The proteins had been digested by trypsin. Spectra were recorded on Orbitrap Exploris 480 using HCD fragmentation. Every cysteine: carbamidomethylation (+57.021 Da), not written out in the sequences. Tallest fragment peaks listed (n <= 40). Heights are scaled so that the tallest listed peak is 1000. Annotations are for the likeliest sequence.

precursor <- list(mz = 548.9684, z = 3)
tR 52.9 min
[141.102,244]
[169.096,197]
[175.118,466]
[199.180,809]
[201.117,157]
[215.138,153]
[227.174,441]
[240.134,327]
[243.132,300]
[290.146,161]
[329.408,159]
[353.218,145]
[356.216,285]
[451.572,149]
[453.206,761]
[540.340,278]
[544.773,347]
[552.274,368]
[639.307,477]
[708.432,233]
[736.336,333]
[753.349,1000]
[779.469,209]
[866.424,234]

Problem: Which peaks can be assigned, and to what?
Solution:
175.118: y1 +R
290.146: y2 +D
453.206: y3 +Y
552.274: y4 +V
639.307: y5 +S
753.349: y6 +N
866.424: y7 +L
227.174: b2 +LL
356.216: b3 +E
540.340: b5 +IA
708.432: b7 +PA
779.469: b8 +A
544.773: y10-NH3++
199.180: a2
141.102: int(AP-CO)
169.096: int(AP)
215.138: int(LE-CO)
240.134: int(APA)
243.132: int(LE)
353.218: int(IAPA)

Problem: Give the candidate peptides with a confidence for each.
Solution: LLEIAPAALNSVYDR (99%)

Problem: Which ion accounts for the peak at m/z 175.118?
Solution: Peak m/z 175.118 -> y1: the last residue (R), charge 1+.